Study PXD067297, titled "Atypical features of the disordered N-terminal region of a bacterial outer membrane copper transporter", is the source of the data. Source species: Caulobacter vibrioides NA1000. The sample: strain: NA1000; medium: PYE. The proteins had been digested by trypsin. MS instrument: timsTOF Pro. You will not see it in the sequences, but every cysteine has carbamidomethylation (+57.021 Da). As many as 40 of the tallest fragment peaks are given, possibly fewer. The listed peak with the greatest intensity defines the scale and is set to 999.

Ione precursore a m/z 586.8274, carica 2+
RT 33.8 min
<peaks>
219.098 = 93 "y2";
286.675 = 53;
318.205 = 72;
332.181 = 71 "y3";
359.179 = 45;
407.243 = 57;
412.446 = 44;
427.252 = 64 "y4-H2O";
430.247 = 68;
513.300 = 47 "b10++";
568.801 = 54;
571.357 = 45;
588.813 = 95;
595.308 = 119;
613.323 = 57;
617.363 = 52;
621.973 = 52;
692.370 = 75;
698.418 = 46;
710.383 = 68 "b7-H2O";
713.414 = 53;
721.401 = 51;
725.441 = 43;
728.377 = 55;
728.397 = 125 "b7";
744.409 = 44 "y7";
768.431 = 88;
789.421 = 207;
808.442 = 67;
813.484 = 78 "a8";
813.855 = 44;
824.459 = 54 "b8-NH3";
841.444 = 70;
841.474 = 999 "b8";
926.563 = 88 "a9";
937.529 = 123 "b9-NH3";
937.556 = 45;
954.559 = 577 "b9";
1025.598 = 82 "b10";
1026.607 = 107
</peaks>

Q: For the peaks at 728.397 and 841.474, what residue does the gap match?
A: With a residue mass of 113.084, leucine or isoleucine (L/I) matches the gap of 113.077.

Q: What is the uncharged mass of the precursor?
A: The expression (m/z − 1.00728) × 2 evaluates to 1171.640 Da.

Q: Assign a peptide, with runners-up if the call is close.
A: TKAQGLELIAE - 0.99

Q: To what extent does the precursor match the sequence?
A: The error is -3.9 ppm relative to the theoretical m/z of 586.8297.

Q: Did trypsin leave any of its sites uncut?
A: 1 skipped, after K2.

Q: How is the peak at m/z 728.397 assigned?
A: The signal at m/z 728.397 corresponds to b7, namely the first 7 residues (TKAQGLE), charge 1+.

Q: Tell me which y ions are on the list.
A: y2, y3 and y7.